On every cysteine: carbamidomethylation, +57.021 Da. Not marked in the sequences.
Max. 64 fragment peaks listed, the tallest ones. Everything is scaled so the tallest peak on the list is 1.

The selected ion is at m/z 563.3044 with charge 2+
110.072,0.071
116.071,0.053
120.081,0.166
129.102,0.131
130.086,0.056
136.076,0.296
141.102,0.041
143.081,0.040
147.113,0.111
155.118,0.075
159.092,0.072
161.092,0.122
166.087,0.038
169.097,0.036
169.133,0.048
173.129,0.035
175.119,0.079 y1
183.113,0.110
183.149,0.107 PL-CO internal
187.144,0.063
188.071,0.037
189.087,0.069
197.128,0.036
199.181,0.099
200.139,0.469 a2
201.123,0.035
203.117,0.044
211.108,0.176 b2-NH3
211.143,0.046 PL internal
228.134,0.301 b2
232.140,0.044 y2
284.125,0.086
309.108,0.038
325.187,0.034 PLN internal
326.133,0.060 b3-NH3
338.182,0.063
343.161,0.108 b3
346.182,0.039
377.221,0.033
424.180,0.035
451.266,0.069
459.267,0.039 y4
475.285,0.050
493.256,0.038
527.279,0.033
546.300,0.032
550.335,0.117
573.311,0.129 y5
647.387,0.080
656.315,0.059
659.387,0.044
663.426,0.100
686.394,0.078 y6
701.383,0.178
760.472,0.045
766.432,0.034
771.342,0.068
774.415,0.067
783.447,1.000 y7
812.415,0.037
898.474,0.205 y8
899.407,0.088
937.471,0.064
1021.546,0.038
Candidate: NLDPLNNLGR
Chance of being right: 0.99
Runners-up: nothing close
Chemical formula: C47H80N16O16
Calculated mass: 1124.5938 Da
Intensity explained: 46%
Cleavages seen: 7 of 9
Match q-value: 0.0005
Source protein: Complement C4-B (C4b, P01029)
Species: Mus musculus
Cleavage: one end was not made by the enzyme
Order not shown by the fragments: N1-L2, N7-L8

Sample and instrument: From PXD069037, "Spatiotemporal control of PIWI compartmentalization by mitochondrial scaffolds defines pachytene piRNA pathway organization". The sample was sourced from Mus musculus. Experimental condition: material: testis; genotype: wild type; time: adult; extract: immunoprecipitate. Digestion enzyme: trypsin. Spectrometer: Q Exactive. Fragment peaks have been charge-reduced to 1+ wherever their charge could be determined.